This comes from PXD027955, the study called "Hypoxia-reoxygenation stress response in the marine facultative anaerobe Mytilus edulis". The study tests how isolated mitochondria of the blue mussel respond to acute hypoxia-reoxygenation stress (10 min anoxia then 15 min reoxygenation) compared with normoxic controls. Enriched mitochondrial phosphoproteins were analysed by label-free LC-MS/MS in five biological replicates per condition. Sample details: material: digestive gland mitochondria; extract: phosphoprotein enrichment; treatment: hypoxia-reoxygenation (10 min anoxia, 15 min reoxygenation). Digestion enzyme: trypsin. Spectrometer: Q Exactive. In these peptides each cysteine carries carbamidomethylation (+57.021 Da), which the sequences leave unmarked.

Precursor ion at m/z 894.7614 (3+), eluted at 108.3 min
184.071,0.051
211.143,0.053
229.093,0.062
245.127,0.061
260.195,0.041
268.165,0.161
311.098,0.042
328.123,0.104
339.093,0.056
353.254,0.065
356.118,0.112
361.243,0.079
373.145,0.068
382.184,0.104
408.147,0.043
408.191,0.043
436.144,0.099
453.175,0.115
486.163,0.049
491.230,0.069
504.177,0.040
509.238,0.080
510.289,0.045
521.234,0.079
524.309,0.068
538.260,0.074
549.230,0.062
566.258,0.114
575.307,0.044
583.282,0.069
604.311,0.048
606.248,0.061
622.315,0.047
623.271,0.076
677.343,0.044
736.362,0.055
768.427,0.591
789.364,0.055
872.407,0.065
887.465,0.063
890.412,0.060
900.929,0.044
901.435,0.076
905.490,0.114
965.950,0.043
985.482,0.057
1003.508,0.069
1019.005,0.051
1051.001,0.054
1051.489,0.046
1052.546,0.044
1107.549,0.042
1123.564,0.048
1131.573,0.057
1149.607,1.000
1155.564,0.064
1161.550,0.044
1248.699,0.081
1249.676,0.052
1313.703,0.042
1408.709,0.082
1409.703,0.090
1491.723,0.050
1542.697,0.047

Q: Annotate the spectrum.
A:
ion	m/z
y2 +IK	260.20
y3 +T	361.24
y4 +Y	524.31
y6 +PF	768.43
y7 +H	905.49
y8 +F	1052.55
y9 +P	1149.61
y9(2+)	575.31
y11 +CV	1408.71
y15(2+)	900.93
y20(2+)	1155.56
b4	373.15
b6 +PL	583.28
y7-18	887.47
y20-64(2+)	1123.56
b4-17	356.12
b5-17	453.18
b6-17	566.26
b7-17	623.27
b8-17	736.36
int(PL)	211.14
int(NN)	229.09
int(PF)	245.13
int(PLG)	268.17
int(PFH)	382.18
int(PFY)	408.19
int(PFYT)	509.24
int(PLGIE)	510.29
y15(2+) iso1	901.44
y11 iso1	1409.70

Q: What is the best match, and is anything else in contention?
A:
  GSNNPLGIESGTM[Oxidation]CVPFHPFYTIK	confident